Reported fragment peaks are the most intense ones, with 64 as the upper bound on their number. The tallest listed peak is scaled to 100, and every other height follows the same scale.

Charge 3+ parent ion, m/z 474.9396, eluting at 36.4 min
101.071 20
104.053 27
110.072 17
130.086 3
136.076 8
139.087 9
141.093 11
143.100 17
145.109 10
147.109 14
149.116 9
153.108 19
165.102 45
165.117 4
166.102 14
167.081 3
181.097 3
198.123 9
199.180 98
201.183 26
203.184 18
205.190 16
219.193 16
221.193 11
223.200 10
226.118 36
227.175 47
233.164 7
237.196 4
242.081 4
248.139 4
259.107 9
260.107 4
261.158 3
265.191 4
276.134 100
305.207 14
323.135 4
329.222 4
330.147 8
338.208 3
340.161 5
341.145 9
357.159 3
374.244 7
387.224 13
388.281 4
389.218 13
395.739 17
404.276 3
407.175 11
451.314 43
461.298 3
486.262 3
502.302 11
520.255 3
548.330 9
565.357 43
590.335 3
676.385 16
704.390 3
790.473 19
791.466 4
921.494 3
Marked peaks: 451.314 is y1 +K[iTRAQ8plex], 565.357 is y2 +N, 790.473 is y4 +PQ, 395.739 is y4^2, 227.175 is b2 +LI, 374.244 is b3 +F, 502.302 is b4 +Q, 548.330 is y2-NH3, 676.385 is y3-NH3, 387.224 is y4-NH3^2, 199.180 is a2, 340.161 is int(PQN), 357.159 is int(QMP), 389.218 is int(IFQ), 407.175 is int(FQM), 520.255 is int(IFQM), 101.071 is imm(Q), 104.053 is imm(M)
Likeliest peptide: LIFQMPQNK[iTRAQ8plex] - 99%
Mods: an iTRAQ 8-plex tag on K9 | Formula: C58[13C]7H107N16[15N]O16S | Bonds covered: 6 of 8 | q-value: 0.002 | Measured neutral mass: 1421.797 Da | Order not fixed by the main ion series: P6-Q7

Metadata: Proteolysis was carried out with trypsin. These spectra were measured on Q Exactive.